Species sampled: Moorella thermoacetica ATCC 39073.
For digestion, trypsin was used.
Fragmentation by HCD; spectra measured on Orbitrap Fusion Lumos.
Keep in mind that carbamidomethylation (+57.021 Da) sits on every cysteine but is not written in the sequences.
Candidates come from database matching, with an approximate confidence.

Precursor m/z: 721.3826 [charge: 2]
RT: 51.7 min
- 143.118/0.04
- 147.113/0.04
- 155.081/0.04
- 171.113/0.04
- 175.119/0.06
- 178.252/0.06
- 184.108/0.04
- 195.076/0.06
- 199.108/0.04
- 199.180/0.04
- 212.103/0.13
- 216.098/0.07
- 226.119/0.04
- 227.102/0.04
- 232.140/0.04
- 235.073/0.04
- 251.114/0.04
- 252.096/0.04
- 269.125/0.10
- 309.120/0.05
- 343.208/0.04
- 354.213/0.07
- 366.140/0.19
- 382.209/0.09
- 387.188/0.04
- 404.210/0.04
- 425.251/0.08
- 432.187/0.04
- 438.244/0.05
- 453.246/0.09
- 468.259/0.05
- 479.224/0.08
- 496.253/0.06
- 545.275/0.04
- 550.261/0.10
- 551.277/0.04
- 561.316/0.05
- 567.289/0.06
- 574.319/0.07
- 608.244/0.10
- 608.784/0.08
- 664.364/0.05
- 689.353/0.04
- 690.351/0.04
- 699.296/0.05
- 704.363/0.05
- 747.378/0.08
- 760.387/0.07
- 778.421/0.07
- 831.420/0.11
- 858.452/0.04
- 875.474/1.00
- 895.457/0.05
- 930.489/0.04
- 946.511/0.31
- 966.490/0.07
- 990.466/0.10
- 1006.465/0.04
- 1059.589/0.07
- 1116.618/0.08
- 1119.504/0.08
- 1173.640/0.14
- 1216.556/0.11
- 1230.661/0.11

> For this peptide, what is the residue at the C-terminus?
Arginine (R)

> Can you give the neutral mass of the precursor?
First m/z − 1.00728, then × 2: 1440.751 Da.

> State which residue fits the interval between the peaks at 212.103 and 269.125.
The gap comes to 57.022. The residue that fits is glycine (G), residue mass 57.021.

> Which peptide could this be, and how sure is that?
- NPGGGLAPGGGYIVGR	99%

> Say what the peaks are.
- y9, 875.474
- y10, 946.511
- b5-NH3, 366.140
- y13, 1173.640
- b2, 212.103
- y14, 1230.661
- b3, 269.125
- b7-NH3, 550.261
- internal PGGGLA, 453.246
- internal PGGGL, 382.209
- b6-NH3, 479.224
- y12, 1116.618
- y8, 778.421
- y11, 1059.589
- b7, 567.289
- y1, 175.119
- b2-NH3, 195.076
- b6, 496.253
- y15++, 664.364
- y9++, 438.244
- b4-NH3, 309.120
- a6, 468.259
- y2, 232.140
- b3-NH3, 252.096
- internal PGGGYI, 545.275
- internal PGGGY, 432.187
- internal APG, 226.119
- internal PG, 155.081
- y9-NH3, 858.452
- a2, 184.108
- b3-H2O, 251.114
Probably co-isolated: IGIDPGHGGSDPGAVAADGLQEK (3+), giving y1 147.113, b2 171.113, y5 574.319, b8 747.378, y7 760.387, y8 831.420, y9 930.489, b11 1006.465